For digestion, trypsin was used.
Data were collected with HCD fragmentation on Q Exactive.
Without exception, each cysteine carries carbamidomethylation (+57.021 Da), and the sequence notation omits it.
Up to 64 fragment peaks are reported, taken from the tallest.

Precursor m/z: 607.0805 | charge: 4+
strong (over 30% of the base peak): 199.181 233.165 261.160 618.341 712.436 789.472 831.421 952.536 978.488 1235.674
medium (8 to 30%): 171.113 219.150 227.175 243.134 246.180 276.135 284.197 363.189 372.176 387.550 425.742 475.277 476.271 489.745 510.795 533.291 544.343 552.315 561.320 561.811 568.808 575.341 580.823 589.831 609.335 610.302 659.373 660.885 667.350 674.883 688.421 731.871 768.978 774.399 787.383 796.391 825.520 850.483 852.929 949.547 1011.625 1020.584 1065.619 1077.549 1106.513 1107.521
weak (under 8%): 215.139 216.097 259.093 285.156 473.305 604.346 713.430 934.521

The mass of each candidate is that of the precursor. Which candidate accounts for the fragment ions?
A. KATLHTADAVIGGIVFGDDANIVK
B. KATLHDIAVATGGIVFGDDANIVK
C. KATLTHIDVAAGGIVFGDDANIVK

KATLHDIAVATGGIVFGDDANIVK, option B.

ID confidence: 99%
Assignments: AV internal = 171.113 | TL internal = 215.139 | TGG internal = 216.097 | y2 = 246.180 | IAV internal = 284.197 | b8(2+) = 425.742 | y4 = 473.305 | b9(2+) = 475.277 | y9(2+) = 489.745 | b10(2+) = 510.795 | y5 = 544.343 | b11-H2O(2+) = 552.315 | b11(2+) = 561.320 | b12-H2O(2+) = 580.823 | b12(2+) = 589.831 | b13-H2O(2+) = 609.335 | b13(2+) = 618.341 | y6 = 659.373 | b14(2+) = 674.883 | y7 = 774.399 | y8 = 831.421 | b8 = 850.483 | b9 = 949.547 | y9 = 978.488 | b10 = 1020.584 | y10 = 1077.549 | b13 = 1235.674